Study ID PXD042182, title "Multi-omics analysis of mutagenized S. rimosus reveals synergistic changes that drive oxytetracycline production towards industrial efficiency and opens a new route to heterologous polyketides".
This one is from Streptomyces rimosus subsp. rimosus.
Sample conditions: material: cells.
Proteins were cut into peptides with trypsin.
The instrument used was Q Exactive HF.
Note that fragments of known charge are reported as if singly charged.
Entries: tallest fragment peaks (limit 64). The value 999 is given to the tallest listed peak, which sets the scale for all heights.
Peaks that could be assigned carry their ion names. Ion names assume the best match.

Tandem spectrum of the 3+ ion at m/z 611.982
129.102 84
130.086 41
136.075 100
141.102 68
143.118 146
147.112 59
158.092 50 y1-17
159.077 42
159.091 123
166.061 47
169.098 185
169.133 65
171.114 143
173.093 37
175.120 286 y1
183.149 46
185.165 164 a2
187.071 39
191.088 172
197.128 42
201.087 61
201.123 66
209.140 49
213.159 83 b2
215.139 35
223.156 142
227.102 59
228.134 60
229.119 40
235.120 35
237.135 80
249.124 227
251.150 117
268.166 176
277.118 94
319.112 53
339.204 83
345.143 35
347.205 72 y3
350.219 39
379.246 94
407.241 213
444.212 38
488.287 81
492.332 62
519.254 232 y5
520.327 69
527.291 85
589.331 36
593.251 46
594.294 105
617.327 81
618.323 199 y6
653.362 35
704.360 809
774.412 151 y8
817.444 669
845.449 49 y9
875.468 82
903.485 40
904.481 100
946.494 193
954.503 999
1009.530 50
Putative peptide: VIDSAVAEGFAGVVGDATR
Conf.: good, 90%
PTMs: none; Calculated mass: 1832.9268 Da; Intensity explained: 16%; Cleavages seen: 7 of 18; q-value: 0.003; Source protein: Voltage-gated potassium channel Kch (kch, A0ABY3Z3V2); Location: 179-197; Neutral mass: 1832.924 Da; Order taken from the database: V1-I2, D3-F10, G12-V13, G15-D16, A17-T18